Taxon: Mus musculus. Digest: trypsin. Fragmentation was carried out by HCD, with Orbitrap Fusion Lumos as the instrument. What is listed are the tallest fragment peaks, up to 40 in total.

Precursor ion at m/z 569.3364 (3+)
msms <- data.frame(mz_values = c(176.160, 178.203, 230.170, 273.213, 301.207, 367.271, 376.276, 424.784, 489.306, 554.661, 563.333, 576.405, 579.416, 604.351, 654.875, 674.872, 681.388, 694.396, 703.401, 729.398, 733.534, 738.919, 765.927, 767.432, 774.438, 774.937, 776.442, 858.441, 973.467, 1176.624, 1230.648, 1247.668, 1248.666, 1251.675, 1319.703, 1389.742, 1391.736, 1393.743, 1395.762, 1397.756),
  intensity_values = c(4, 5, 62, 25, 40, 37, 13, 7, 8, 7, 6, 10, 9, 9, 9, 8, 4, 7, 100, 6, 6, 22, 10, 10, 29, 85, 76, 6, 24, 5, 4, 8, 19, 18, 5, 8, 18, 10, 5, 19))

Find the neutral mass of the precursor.
From (m/z − 1.00728) × 3 we get 1704.987 Da.

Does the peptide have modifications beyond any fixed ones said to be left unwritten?
Yes, list a TMT 6/10/11-plex tag on the N-terminus, a TMT 6/10/11-plex tag on K8 and a TMT 6/10/11-plex tag on K9.

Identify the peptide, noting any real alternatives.
[TMT6plex]-APTTEEDK[TMT6plex]K[TMT6plex]
P(correct): 0.99

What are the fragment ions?
cleaved tag 230.17, a1 273.21, b1 301.21, y2++ 367.27, y1 376.28, y3++ 424.78, y4++ 489.31, prec-H2O+++ 563.33, y6++ 604.35, y7++ 654.88, y8-H2O++ 694.40, y8++ 703.40, b5 729.40, y2 733.53, b6 858.44, b7 973.47